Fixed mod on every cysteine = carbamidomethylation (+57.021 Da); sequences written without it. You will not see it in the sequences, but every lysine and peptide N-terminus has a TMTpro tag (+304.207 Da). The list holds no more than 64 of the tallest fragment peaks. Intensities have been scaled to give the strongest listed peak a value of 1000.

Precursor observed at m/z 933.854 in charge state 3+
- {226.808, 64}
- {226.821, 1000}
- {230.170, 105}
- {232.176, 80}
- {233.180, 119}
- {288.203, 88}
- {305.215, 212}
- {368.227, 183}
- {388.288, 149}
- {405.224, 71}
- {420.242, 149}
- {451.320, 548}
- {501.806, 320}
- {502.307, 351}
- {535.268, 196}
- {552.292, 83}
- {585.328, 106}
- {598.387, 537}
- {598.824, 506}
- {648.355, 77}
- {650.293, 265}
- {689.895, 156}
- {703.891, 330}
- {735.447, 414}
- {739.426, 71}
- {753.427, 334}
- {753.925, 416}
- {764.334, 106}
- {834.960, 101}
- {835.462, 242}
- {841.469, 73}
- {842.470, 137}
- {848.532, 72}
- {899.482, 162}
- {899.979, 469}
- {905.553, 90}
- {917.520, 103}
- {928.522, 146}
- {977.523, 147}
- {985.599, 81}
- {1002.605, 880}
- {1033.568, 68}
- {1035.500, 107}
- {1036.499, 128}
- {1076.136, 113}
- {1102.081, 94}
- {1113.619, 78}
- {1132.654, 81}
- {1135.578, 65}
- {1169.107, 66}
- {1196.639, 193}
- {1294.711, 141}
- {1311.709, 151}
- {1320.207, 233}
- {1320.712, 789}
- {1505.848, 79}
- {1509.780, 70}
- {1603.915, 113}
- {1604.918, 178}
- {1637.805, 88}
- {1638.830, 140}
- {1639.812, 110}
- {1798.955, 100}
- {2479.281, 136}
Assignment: DDDNKPLVYEPGLHFK
Estimated probability: 0.99
Next best: none
Modifications: only the fixed ones
Monoisotopic mass: 2798.5425 Da
Share of listed intensity explained: 54%
Cleavages seen: 14 of 15
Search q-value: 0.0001
Precursor neutral mass: 2798.540 Da
Peaks accounted for:
- {226.808, 64} = ?
- {226.821, 1000} = ?
- {230.170, 105} = ?
- {232.176, 80} = ?
- {233.180, 119} = ?
- {288.203, 88} = ?
- {305.215, 212} = tag ion
- {368.227, 183} = y3^2
- {388.288, 149} = ?
- {405.224, 71} = PGLH internal
- {420.242, 149} = b1
- {451.320, 548} = y1
- {501.806, 320} = y6^2
- {502.307, 351} = y6^2 M+1
- {535.268, 196} = b2
- {552.292, 83} = PGLHF internal
- {585.328, 106} = ?
- {598.387, 537} = y2
- {598.824, 506} = b5^2
- {648.355, 77} = ?
- {650.293, 265} = b3
- {689.895, 156} = ?
- {703.891, 330} = b7^2
- {735.447, 414} = y3
- {739.426, 71} = ?
- {753.427, 334} = b8^2
- {753.925, 416} = b8^2 M+1
- {764.334, 106} = b4
- {834.960, 101} = b9^2
- {835.462, 242} = ?
- {841.469, 73} = ?
- {842.470, 137} = ?
- {848.532, 72} = y4
- {899.482, 162} = b10^2
- {899.979, 469} = ?
- {905.553, 90} = y5
- {917.520, 103} = ?
- {928.522, 146} = ?
- {977.523, 147} = ?
- {985.599, 81} = ?
- {1002.605, 880} = y6
- {1033.568, 68} = ?
- {1035.500, 107} = ?
- {1036.499, 128} = ?
- {1076.136, 113} = ?
- {1102.081, 94} = ?
- {1113.619, 78} = ?
- {1132.654, 81} = ?
- {1135.578, 65} = ?
- {1169.107, 66} = ?
- {1196.639, 193} = b5
- {1294.711, 141} = y8
- {1311.709, 151} = ?
- {1320.207, 233} = ?
- {1320.712, 789} = ?
- {1505.848, 79} = b8
- {1509.780, 70} = ?
- {1603.915, 113} = y11
- {1604.918, 178} = y11 M+1
- {1637.805, 88} = ?
- {1638.830, 140} = ?
- {1639.812, 110} = ?
- {1798.955, 100} = ?
- {2479.281, 136} = ?

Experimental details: Digestion protease: trypsin. Instrument of acquisition: Orbitrap Fusion Lumos.